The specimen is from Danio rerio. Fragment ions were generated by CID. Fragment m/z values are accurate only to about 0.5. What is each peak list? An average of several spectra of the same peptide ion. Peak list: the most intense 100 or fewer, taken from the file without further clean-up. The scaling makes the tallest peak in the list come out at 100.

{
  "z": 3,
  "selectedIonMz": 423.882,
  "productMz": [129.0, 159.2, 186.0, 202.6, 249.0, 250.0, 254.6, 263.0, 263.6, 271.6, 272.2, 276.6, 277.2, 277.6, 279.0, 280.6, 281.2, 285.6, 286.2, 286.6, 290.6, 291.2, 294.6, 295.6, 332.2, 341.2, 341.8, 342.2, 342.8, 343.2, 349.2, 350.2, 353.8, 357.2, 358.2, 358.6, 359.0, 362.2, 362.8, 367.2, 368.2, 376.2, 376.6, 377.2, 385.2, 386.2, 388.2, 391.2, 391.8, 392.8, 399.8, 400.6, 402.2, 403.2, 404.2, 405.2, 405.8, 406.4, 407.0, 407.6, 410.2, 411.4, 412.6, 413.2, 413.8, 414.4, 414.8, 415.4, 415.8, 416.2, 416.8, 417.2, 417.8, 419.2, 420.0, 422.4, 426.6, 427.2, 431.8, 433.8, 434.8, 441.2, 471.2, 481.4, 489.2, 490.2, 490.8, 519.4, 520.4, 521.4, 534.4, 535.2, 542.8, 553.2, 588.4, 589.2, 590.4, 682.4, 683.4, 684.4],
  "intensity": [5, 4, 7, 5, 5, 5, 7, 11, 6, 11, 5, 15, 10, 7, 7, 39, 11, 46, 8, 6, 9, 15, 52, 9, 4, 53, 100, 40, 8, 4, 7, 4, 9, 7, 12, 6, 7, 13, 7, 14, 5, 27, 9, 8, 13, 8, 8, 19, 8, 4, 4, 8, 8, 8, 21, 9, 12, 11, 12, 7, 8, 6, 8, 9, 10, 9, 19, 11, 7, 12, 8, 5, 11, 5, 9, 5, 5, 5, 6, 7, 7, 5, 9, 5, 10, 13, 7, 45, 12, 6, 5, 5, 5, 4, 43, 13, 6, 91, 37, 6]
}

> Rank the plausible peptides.
#1 GKDTSVYDISGK [99%]

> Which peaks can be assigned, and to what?
- y3, 291.2
- b6^2+, 294.6
- y6^2+, 341.8
- b7^2+, 376.2
- b4-NH3, 385.2
- y7^2+, 391.2
- b4, 402.2
- y4, 404.2
- b5-H2O, 471.2
- b5, 489.2
- b9^2+, 490.2
- y5, 519.4
- y5 13C, 520.4
- b6, 588.4
- y6, 682.4
- y6 13C, 683.4